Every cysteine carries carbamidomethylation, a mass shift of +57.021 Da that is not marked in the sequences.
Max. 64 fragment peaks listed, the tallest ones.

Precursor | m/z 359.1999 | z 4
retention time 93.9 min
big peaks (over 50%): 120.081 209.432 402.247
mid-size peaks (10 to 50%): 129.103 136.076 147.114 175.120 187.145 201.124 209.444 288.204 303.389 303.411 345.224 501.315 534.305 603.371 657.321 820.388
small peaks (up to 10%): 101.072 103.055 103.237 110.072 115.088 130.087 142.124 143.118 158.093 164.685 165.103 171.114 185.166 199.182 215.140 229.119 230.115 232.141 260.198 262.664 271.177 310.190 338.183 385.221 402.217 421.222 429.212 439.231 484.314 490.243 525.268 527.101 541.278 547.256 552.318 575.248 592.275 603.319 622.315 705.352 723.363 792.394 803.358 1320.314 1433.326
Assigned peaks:
- 175.120: y1+
- 288.204: y2+
- 345.224: y3+
- 402.247: y4+
- 501.315: y5+
- 229.119: b2+
- 657.321: b6+
- 820.388: b7+
- 158.093: y1-NH3+
- 271.177: y2-NH3+
- 385.221: y4-NH3+
- 525.268: b5-H2O+
- 803.358: b7-NH3+
- 201.124: a2+
- 792.394: a7+
- 429.212: int(DKAN)
- 136.076: immonium Y
Putative IDs:
#1 DLDKANYIVGGLR - 0.99
Elemental formula: C63H104N18O20 | Bonds covered: 8 of 12

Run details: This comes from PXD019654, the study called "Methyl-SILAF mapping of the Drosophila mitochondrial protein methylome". Organism(s): Drosophila melanogaster. Enzyme used for proteolysis: trypsin. Fragmentation | HCD.